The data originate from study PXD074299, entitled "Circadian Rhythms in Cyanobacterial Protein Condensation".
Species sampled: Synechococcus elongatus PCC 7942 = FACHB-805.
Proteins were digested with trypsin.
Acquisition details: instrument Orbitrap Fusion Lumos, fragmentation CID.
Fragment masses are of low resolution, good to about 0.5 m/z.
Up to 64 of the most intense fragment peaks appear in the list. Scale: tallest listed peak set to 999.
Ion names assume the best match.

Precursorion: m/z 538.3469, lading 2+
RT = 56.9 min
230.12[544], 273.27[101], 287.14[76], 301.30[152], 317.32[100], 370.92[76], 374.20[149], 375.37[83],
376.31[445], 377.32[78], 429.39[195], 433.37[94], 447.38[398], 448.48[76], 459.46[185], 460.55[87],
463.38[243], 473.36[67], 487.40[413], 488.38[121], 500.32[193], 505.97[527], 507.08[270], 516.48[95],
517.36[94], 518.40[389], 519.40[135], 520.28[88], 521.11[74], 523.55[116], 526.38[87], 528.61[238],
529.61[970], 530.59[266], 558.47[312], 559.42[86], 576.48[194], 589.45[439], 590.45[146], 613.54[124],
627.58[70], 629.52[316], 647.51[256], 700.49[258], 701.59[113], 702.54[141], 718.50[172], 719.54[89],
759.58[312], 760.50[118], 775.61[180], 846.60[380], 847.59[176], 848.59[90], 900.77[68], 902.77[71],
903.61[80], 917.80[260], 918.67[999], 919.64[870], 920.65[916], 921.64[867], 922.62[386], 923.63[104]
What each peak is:
| m/z | ion |
|---|---|
| 376.31 | y1 |
| 447.38 | y2 |
| 518.40 | y3 |
| 589.45 | y4 |
| 702.54 | y5 |
| 759.58 | y6 |
| 317.32 | b1 |
| 374.20 | b2 |
| 487.40 | b3 |
| 558.47 | b4 |
| 629.52 | b5 |
| 700.49 | b6 |
| 429.39 | y2-H2O |
| 500.32 | y3-H2O |
| 459.46 | a3 |
| 529.61 | prec-H2O++ |
| 377.32 | y1 iso1 |
| 448.48 | y2 iso1 |
| 488.38 | b3 iso1 |
| 519.40 | y3 iso1 |
| 559.42 | b4 iso1 |
| 590.45 | y4 iso1 |
| 701.59 | b6 iso1 |
| 760.50 | y6 iso1 |
Assignment: (+229.16)-SGLAAAK(+229.16), 99%
Modifications: a TMT 6/10/11-plex tag on the N-terminus and a TMT 6/10/11-plex tag on K7
Molecular formula: C42[13C]8H88N10[15N]2O13
Theoretical neutral mass: 1074.6803 Da
Matched intensity: 38%
Measured neutral mass: 1074.679 Da
Peptide ends: one end was not made by the enzyme
Order not fixed by the main ion series: none